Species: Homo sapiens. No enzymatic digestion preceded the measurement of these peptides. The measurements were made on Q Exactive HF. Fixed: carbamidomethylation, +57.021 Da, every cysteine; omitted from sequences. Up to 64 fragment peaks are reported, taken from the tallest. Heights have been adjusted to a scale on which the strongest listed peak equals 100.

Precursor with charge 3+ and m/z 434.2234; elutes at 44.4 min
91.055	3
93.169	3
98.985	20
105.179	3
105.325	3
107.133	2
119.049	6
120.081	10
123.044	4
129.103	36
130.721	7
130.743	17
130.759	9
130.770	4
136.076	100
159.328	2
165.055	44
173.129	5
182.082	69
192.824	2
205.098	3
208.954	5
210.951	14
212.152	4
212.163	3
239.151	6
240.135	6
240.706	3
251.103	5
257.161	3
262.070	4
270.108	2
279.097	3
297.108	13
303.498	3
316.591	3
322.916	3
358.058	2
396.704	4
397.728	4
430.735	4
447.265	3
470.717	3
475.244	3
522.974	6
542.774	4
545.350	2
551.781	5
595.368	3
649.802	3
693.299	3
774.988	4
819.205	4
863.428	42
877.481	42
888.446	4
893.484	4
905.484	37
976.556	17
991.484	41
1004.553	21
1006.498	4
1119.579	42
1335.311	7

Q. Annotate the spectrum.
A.
182.082,y1
297.108,y2
257.161,b2
396.704,b6++
905.484,b7
1004.553,b8
1119.579,b9
279.097,y2-H2O
863.428,y7-H2O
239.151,b2-H2O
240.135,b2-NH3
120.081,b2-H2O++
551.781,b9-NH3++
976.556,a8
136.076,Y immonium

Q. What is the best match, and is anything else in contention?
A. KQYERSIVDY
Confidence in the match: 0.99

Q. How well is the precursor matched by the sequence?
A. Theoretical m/z = 434.2226, thus error = +1.9 ppm.